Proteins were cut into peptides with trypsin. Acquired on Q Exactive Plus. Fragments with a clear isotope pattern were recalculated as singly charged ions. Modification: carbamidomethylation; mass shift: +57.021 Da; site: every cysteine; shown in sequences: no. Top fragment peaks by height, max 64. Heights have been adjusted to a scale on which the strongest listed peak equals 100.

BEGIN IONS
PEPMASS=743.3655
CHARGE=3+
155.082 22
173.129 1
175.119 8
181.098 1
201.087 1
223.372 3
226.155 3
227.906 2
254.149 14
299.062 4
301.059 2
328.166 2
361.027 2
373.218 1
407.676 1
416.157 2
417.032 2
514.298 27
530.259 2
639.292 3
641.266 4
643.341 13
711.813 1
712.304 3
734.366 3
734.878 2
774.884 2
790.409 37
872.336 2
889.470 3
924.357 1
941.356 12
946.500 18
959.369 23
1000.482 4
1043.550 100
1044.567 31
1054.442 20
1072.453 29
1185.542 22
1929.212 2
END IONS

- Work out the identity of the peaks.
  m/z 175.12: y1 +R
m/z 514.30: y4 +PIE
m/z 643.34: y5 +E
m/z 790.41: y6 +F
m/z 889.47: y7 +V
m/z 946.50: y8 +G
m/z 1043.55: y9 +P
m/z 416.16: b3 +DYH
m/z 641.27: b5 +PQ
m/z 712.30: b6 +A
m/z 872.34: b7 +C
m/z 959.37: b8 +S
m/z 1072.45: b9 +I
m/z 1185.54: b10 +I
m/z 941.36: b8-H2O
m/z 1054.44: b9-H2O
m/z 155.08: internal PG
m/z 254.15: internal PGV
m/z 530.26: internal PGVFE

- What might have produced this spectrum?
  DYHPQACSIIPGVFEPIER
Certainty: 99%